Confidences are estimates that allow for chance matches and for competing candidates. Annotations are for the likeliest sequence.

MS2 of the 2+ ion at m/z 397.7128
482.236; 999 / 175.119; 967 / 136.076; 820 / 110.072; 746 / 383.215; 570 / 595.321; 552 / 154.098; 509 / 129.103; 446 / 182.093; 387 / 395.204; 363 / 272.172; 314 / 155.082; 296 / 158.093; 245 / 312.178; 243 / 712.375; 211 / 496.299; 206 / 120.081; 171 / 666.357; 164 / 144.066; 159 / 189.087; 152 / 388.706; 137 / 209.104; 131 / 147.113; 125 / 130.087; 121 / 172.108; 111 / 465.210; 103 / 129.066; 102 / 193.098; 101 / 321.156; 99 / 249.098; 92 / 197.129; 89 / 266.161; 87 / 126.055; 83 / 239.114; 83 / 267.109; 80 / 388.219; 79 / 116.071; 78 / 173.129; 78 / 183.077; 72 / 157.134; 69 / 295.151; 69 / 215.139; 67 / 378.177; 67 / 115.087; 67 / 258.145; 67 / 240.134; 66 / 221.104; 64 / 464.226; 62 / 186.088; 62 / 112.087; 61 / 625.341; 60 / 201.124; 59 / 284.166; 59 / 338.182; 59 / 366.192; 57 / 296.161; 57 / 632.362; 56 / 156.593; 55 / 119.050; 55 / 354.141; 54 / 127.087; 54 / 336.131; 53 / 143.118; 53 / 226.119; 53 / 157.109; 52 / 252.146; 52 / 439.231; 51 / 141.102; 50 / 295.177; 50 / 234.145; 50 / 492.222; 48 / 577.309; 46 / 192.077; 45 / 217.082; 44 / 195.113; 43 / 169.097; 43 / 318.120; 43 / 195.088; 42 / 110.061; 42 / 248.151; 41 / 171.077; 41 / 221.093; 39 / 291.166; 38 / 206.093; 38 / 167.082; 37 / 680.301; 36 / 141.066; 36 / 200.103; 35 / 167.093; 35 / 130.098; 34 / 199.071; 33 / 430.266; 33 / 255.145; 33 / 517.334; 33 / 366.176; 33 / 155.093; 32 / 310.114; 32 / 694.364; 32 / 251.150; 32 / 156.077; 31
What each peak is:
- y1, 175.119
- y2, 338.182
- y3, 395.204
- y4, 482.236
- y5, 595.321
- y6, 666.357
- b2, 200.103
- y1-18, 157.109
- y1-17, 158.093
- y2-17, 321.156
- y3-17, 378.177
- y4-18, 464.226
- y4-17, 465.210
- y5-18, 577.309
- b2-18, 182.093
- b2-17, 183.077
- b3-18, 295.177
- b3-17, 296.161
- b5-18, 439.231
- a2, 172.108
- parent-18^2, 388.706
- int. LS-28, 173.129
- int. GY-28, 193.098
- int. LS, 201.124
- int. GY, 221.093
- int. LSG-18, 240.134
- int. LSG, 258.145
- immonium R-17, 112.087
- immonium Y, 136.076
Possible peptides:
- QALSGYR: 99%
Chemical formula: C34H55N11O11
Precursor error: +3.5 ppm
Share of listed intensity explained: 45%
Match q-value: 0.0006
Observed mass: 793.411 Da
Probably mixed in: DTHKSEIAHR [z=3] - b2 217.082, y2 312.178, b3 354.141, y3 383.215, y4 496.299, y5 625.341, y6 712.375

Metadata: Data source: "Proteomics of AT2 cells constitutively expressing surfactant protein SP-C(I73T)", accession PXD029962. The sample under study is from Mus musculus. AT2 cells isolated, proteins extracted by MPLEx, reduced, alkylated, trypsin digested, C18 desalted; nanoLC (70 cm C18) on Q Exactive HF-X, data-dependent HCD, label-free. Sample details: strain: C57BL/6J; material: isolated lung alveolar type 2 cells; genotype: wild type (WT/CreERT). Enzyme used for proteolysis: trypsin. The fragments were produced by HCD.